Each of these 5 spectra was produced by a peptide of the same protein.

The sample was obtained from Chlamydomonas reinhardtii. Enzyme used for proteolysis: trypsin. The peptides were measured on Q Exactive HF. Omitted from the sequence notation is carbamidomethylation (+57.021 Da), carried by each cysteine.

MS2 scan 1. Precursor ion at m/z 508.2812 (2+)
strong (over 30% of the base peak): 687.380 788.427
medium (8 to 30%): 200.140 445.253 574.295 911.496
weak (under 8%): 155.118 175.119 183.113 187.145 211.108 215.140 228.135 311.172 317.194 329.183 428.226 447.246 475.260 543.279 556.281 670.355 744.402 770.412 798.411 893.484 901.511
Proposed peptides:
1. NLTLEQAAR (99%)
Peak assignments:
175.119,y1
187.145,int LT-CO
200.140,a2
211.108,b2-NH3
215.140,int LT
228.135,b2
311.172,b3-H2O
317.194,y3
329.183,b3
428.226,y4-NH3
445.253,y4
556.281,y5-H2O
574.295,y5
670.355,y6-NH3
687.380,y6
770.412,b7
788.427,y7
901.511,y8

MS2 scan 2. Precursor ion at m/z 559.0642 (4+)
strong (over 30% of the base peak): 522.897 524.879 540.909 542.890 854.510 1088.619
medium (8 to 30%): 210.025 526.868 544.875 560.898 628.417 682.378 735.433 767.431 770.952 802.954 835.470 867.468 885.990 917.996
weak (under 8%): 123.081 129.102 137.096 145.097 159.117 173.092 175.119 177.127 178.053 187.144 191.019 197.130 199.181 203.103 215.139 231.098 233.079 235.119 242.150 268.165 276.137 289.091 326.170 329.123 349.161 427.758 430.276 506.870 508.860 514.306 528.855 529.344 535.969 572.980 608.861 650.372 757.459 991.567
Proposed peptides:
1. ATLLTEAGLM(ox)KPHPEVVAALR (99%)
Peak assignments:
145.097,a2
173.092,b2
175.119,y1
242.150,int AGL
268.165,b3-H2O
326.170,int PEV
427.758,y8^2
430.276,y4
529.344,y5
608.861,y11^2
628.417,y6
682.378,y12^2
735.433,y14-CH4SO^2
757.459,y7
767.431,y14^2
770.952,y15-CH4SO^2
802.954,y15^2
835.470,y16-CH4SO^2
854.510,y8
867.468,y16^2
885.990,y17-CH4SO^2
917.996,y17^2
991.567,y9
1088.619,y10

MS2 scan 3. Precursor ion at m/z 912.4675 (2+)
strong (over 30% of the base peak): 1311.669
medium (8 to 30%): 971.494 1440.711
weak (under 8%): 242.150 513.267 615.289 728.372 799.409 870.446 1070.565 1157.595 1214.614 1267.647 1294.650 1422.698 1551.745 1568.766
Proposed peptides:
1. AALQEPGSVTAALNYYR (99%)
Peak assignments:
242.150,int LQ
513.267,b5
615.289,y4
728.372,y5
799.409,y6
870.446,y7
971.494,y8
1070.565,y9
1157.595,y10
1214.614,y11
1294.650,y12-NH3
1311.669,y12
1422.698,y13-H2O
1440.711,y13
1551.745,y14-NH3
1568.766,y14

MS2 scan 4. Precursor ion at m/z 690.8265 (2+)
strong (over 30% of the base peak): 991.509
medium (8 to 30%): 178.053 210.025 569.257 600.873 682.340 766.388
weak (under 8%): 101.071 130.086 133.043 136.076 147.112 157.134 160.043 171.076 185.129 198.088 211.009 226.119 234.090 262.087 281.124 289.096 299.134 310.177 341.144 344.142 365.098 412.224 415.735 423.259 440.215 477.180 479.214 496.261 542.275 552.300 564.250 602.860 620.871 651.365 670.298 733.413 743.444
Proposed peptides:
1. GACTPQDVEIYK (99%)
Peak assignments:
101.071,a2
130.086,y1-NH3
133.043,immonium C(cam)
136.076,immonium Y
147.112,y1
226.119,int PQ
234.090,int CT-CO
262.087,int CT
289.096,b3
310.177,y2
341.144,int PQD
344.142,int DVE
423.259,y3
440.215,int PQDV
496.261,y8^2
552.300,y4
569.257,int PQDVE
651.365,y5
682.340,int PQDVEI
766.388,y6
991.509,y8

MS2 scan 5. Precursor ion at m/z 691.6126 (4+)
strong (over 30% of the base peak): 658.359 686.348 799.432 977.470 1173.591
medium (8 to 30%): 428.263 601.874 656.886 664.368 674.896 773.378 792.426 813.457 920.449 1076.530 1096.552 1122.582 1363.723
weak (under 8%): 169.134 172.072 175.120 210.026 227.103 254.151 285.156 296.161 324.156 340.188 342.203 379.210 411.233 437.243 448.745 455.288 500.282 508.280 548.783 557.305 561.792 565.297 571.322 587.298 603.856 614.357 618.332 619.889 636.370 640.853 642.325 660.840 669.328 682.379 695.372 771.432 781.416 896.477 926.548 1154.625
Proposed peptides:
1. RTELADLPPELAGVQPVGFDTEPGVR (99%)
Peak assignments:
175.120,y1
227.103,int PE
254.151,int PVG
285.156,int GVQ
324.156,int PPE
340.188,int PEL
411.233,y4-NH3
428.263,y4
437.243,int LPPE
448.745,b8^2
500.282,b4
508.280,int PPELA
557.305,y5
561.792,b10^2
565.297,int PPELAG
571.322,b5
587.298,y11^2
618.332,b11^2
642.325,y12-H2O^2
658.359,y6
669.328,b6-NH3
686.348,b6
771.432,a7
773.378,y7
781.416,b7-H2O
799.432,b7
896.477,b8
920.449,y8
977.470,y9
1076.530,y10
1122.582,b10
1173.591,y11
1363.723,b13

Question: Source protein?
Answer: AB hydrolase-1 domain-containing protein (CHLRE_12g540550v5, A0A2K3D6X9).

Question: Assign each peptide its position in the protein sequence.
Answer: RTELADLPPELAGVQPVGFDTEPGVR (66-91), NLTLEQAAR (213-221), GACTPQDVEIYK (264-275), AALQEPGSVTAALNYYR (276-292), ATLLTEAGLMKPHPEVVAALR (293-313).

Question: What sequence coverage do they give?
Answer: 85 of 490 residues; coverage 17%.